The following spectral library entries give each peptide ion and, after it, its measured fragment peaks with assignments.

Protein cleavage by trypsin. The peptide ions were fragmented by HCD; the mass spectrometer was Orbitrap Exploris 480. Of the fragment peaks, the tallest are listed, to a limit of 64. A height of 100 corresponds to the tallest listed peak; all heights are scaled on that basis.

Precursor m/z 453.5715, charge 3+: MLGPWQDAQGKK
101.072	2	Imm-Q
104.053	11	Imm-M
115.088	2	?
120.082	3	?
127.087	3	?
128.108	1	?
129.103	14	y1-H2O
129.113	1	?
131.082	2	?
143.117	2	?
144.066	2	?
147.114	2	y1
155.083	3	?
157.135	3	?
159.093	3	Imm-W
172.117	6	?
173.130	83	?
175.120	7	?
198.090	2	?
199.733	2	?
201.125	28	?
201.147	2	?
203.087	2	?
208.375	2	?
217.138	14	a2
245.137	2	?
267.814	1	?
272.162	12	?
282.189	5	?
284.141	2	b3-H2O
288.206	3	?
291.491	2	?
317.708	7	?
332.230	2	y3
343.195	2	?
353.226	36	?
353.278	3	?
358.214	2	?
359.186	2	?
375.232	3	?
377.197	5	?
409.769	3	?
416.301	6	?
444.279	2	?
460.288	2	y4
520.768	2	y9-NH3++
522.306	10	?
529.277	8	y9++
531.326	3	y5
548.047	2	?
557.790	12	y10++
563.371	22	?
621.374	8	?
634.409	27	?
646.359	7	y6
688.418	4	?
692.408	2	?
705.445	100	?
721.389	2	?
749.432	9	?
757.392	3	y7-NH3
774.416	5	y7
836.457	2	?
960.495	4	y8
Posterior probability: 99%